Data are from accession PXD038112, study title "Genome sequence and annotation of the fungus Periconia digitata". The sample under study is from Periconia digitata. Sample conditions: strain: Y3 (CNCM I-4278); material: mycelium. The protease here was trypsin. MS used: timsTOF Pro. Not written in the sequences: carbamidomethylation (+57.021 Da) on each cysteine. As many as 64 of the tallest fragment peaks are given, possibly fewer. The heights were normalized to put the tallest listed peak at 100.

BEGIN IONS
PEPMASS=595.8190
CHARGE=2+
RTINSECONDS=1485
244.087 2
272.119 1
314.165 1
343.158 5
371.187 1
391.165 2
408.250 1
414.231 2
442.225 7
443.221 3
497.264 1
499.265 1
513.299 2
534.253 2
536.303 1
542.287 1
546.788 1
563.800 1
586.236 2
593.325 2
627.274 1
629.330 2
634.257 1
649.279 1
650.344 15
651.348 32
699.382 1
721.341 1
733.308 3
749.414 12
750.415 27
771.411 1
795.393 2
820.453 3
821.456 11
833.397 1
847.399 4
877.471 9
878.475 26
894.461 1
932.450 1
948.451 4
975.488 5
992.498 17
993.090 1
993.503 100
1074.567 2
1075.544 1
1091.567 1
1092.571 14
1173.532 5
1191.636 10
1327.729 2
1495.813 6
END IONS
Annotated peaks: 536.303 y4, 593.325 y5, 650.344 y6, 749.414 y7, 820.453 y8, 877.471 y9, 992.498 y10, 1091.567 y11, 314.165 b3, 371.187 b4, 442.225 b5, 414.231 a5, 343.158 VDGA internal
Possible sequences:
  VVDGAVGGEFIK	near certain, 99%
PTMs: none; Formula: C54H87N13O17; Theoretical neutral mass: 1189.6343 Da; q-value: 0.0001; From protein: Acetyltransferase component of pyruvate dehydrogenase complex (PDIGIT_LOCUS283, A0A9W4U2Q0); Protein's organism: Periconia digitata; Order taken from the database: E9-K12